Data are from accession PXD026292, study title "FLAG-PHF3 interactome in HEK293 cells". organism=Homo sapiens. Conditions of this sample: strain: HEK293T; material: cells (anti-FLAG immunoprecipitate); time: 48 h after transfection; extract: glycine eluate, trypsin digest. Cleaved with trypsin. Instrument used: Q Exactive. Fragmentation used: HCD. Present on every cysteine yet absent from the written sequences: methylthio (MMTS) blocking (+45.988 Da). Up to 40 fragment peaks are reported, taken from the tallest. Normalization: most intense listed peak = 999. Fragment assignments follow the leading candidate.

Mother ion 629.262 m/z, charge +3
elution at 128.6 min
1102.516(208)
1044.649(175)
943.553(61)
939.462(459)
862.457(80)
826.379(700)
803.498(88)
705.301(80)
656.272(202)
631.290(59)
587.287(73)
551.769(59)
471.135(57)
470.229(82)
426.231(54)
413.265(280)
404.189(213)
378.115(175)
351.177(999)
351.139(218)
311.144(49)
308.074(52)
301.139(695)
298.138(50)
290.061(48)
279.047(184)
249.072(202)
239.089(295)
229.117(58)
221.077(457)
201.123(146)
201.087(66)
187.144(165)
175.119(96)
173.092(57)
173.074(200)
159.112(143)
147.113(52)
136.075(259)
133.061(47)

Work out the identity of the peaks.
175.119 [y1 +R], 404.189 [y3 +ND], 656.272 [y5 +HD], 826.379 [y7 +GL], 939.462 [y8 +L], 470.229 [y8(2+)], 1102.516 [y9 +Y], 551.769 [y9(2+)], 587.287 [y10(2+) +A], 705.301 [y12(2+) +CS], 249.072 [b2 +VC], 378.115 [b3 +E], 221.077 [a2], 201.123 [internal-EV-28], 229.117 [internal-EV], 279.047 [internal-CE], 290.061 [internal-CSA-18], 308.074 [internal-CSA], 471.135 [internal-CSAY], 136.075 [Imm-Y]

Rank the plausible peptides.
VCEVCSAYLGLHDNDR
Certainty: confident

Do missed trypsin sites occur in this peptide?
None present.

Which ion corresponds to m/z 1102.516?
The m/z 1102.516 peak is y9, meaning the last 9 residues (YLGLHDNDR), charge 1+.

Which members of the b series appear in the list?
b2 and b3.

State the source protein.
Putative RNA-binding protein Luc7-like 1 (LUC7L, Q9NQ29), residues 189 to 204 (not unique: other genes encoding it, 1).